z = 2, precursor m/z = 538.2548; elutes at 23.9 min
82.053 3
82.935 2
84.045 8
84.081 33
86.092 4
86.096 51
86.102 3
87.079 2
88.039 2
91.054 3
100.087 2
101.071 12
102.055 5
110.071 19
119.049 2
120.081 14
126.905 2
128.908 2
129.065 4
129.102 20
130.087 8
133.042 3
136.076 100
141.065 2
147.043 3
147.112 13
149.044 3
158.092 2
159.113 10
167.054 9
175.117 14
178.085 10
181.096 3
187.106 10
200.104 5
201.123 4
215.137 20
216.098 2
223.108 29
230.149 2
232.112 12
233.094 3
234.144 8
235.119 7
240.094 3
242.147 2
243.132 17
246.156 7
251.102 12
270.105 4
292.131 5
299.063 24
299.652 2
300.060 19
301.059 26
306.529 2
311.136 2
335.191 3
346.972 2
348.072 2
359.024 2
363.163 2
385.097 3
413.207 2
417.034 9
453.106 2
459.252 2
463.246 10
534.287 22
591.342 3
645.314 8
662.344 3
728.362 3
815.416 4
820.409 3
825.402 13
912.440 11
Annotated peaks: 147.112 (y1 +K) | 234.144 (y2 +S) | 335.191 (y3 +T) | 463.246 (y4 +Q) | 534.287 (y5 +A) | 662.344 (y6 +Q) | 825.402 (y7 +Y) | 413.207 (y7²⁺) | 912.440 (y8 +S) | 251.102 (b2 +YS) | 129.102 (y1-H2O) | 130.087 (y1-NH3) | 645.314 (y6-NH3) | 233.094 (b2-H2O) | 223.108 (a2) | 363.163 (int YQA) | 84.045 (immonium Q-NH3) | 84.081 (immonium K-NH3) | 101.071 (immonium Q) | 136.076 (immonium Y)
Candidate sequences:
  YSYQAQTSK 0.99
Chemical formula: C47H70N12O17 | Monoisotopic mass: 1074.4982 Da | Cleavages seen: 8 of 8 | Source protein: Bud emergence protein 1 (BEM1, P29366) | Observed mass: 1074.495 Da | Residues the ladder does not order: none

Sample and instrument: This sample is of Saccharomyces cerevisiae origin. For digestion, trypsin was used. Acquisition: HCD on Q Exactive.